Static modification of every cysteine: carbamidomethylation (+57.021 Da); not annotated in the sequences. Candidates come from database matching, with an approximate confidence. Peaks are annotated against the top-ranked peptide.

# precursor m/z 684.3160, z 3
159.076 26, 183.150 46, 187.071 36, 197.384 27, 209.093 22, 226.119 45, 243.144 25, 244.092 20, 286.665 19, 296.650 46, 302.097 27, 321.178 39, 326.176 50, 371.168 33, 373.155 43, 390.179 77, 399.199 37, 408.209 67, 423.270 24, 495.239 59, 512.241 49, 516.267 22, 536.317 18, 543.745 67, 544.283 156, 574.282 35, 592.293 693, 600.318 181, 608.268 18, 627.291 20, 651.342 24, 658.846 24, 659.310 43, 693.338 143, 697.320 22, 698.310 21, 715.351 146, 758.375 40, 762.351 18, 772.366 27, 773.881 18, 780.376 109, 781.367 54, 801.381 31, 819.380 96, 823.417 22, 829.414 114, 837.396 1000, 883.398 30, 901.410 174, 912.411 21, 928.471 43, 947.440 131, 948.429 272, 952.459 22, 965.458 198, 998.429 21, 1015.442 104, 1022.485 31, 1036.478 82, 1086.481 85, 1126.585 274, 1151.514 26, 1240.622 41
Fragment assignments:
321.178: y3 +SSK
408.209: y4 +S
495.239: y5 +S
592.293: y6 +P
296.650: y6++
693.338: y7 +T
780.376: y8 +S
837.396: y9 +G
965.458: y10 +Q
1036.478: y11 +A
390.179: b3 +KM(+15.99)N
600.318: b5 +PI
715.351: b6 +D
772.366: b7 +G
901.410: b8 +E
1015.442: b9 +N
1086.481: b10 +A
543.745: b10++
574.282: y6-H2O
762.351: y8-H2O
819.380: y9-H2O
947.440: y10-H2O
948.429: y10-NH3
373.155: b3-NH3
536.317: b5-CH4SO
651.342: b6-CH4SO
698.310: b6-NH3
883.398: b8-H2O
998.429: b9-NH3
1022.485: b10-CH4SO
627.291: b12-H2O++
159.076: internal-GE-CO
187.071: internal-GE
244.092: internal-EN
302.097: internal-DGE
371.168: internal-NAQG
Match: KM(+15.99)NPIDGENAQGSTPSSSSK - 0.98
Elemental formula: C81H135N25O35S
Calculated mass: 2049.9273 Da
Mass error: -0.6 ppm
Matched intensity: 76%
Backbone bonds with an ion: 14 of 19
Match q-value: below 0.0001
From protein: Ubiquitin carboxyl-terminal hydrolase (SMACR_06800, A0A8S8ZPZ3)
Neutral mass: 2049.926 Da
Probable second peptide in the scan: KNPTVAVDGPSQR/2 at m/z 684.87, with b2 243.144, y5 544.283, y6 659.310, y7 758.375, y8 829.414, y11 1126.585, y12 1240.622

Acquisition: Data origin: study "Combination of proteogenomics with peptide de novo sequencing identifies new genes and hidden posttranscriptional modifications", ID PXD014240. Sample origin: Sordaria macrospora. Experimental condition: strain: R19027 (wild type); genotype: wild type; genome: PRJNA391581; material: mycelium; time: 7 days; medium: BMM liquid medium; method: trypsin digestion, pH 8. Protease: trypsin.